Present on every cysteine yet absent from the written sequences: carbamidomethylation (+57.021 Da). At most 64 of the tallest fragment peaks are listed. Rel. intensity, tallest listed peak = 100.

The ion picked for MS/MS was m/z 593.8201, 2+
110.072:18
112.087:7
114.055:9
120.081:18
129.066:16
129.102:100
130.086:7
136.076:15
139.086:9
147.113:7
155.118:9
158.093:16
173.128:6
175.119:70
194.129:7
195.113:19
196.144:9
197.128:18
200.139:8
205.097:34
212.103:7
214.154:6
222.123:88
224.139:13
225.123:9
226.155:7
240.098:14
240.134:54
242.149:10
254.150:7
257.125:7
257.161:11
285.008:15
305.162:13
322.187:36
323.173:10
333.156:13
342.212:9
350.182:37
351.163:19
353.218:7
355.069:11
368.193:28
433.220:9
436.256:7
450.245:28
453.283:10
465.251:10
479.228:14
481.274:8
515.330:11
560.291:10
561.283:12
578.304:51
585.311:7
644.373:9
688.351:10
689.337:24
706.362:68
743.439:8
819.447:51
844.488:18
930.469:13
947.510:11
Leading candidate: [Gln->pyro-Glu]-QKQLQQQFR - almost certain, 99%
Bond coverage: 7 of 8; Protein match: DNA repair protein RAD52 homolog (RAD52, P43351); Order taken from the database: Q1-K2
Peak annotations:
110.072:18 "none"
112.087:7 "imm(R-NH3)"
114.055:9 "none"
120.081:18 "imm(F)"
129.066:16 "none"
129.102:100 "none"
130.086:7 "none"
136.076:15 "none"
139.086:9 "none"
147.113:7 "none"
155.118:9 "none"
158.093:16 "y(1)-NH3"
173.128:6 "none"
175.119:70 "y(1)"
194.129:7 "none"
195.113:19 "none"
196.144:9 "none"
197.128:18 "none"
200.139:8 "none"
205.097:34 "none"
212.103:7 "none"
214.154:6 "int QL-CO"
222.123:88 "b(2)-H2O"
224.139:13 "none"
225.123:9 "none"
226.155:7 "none"
240.098:14 "none"
240.134:54 "b(2)"
242.149:10 "int QL"
254.150:7 "none"
257.125:7 "int QQ"
257.161:11 "int KQ"
285.008:15 "none"
305.162:13 "y(2)-NH3"
322.187:36 "y(2)"
323.173:10 "none"
333.156:13 "none"
342.212:9 "none"
350.182:37 "b(3)-H2O"
351.163:19 "b(3)-NH3"
353.218:7 "none"
355.069:11 "none"
368.193:28 "b(3)"
433.220:9 "y(3)-NH3"
436.256:7 "none"
450.245:28 "y(3)"
453.283:10 "a(4)"
465.251:10 "none"
479.228:14 "none"
481.274:8 "b(4)"
515.330:11 "none"
560.291:10 "y(4)-H2O"
561.283:12 "y(4)-NH3"
578.304:51 "y(4)"
585.311:7 "prec-NH3^2+"
644.373:9 "none"
688.351:10 "none"
689.337:24 "y(5)-NH3"
706.362:68 "y(5)"
743.439:8 "none"
819.447:51 "y(6)"
844.488:18 "none"
930.469:13 "y(7)-NH3"
947.510:11 "y(7)"

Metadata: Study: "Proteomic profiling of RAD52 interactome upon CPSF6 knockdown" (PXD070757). This sample is of Homo sapiens origin. The sample: strain: HEK293T; material: cells; genotype: control shRNA; treatment: RAD52-FLAG bait; extract: anti-FLAG immunoprecipitation. Proteins were digested with trypsin. The measurements used Q Exactive as the mass spectrometer and HCD for fragmentation.